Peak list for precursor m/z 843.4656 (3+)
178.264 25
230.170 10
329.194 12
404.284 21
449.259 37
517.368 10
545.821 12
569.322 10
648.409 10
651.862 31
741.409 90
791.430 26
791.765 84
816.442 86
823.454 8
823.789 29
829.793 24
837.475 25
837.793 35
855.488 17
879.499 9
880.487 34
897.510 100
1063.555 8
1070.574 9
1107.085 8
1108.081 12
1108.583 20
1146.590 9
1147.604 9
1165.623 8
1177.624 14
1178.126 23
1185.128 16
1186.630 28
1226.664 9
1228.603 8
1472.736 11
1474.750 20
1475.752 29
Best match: (tmtpro)-VLMATNRPDTLDPALMRPGR - 90%
Chemical formula: C102[13C]7H187N31[15N]2O31S2
Monoisotopic mass: 2527.3688 Da
Precursor error: +2.4 ppm
Intensity explained: 41%
Backbone bonds with an ion: 7 of 19
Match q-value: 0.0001
Taxon: Mus musculus
Neutral mass: 2527.375 Da
Fragment matches: y3 (329.194), b1 (404.284), y8²⁺ (449.259), b2 (517.368), b7²⁺ (545.821), int PALMR (569.322), b3 (648.409), b9²⁺ (651.862), b12²⁺ (816.442), parent-NH3³⁺ (837.793), y8-NH3 (880.487), y8 (897.510), y11 (1226.664)

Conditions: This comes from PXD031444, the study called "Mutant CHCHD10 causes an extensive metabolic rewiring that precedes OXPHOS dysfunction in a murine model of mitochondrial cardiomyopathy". Derived from Mus musculus. Sample details: material: heart. Enzymatic digestion was performed using trypsin. Note that the data were acquired on Orbitrap Fusion Lumos with HCD fragmentation.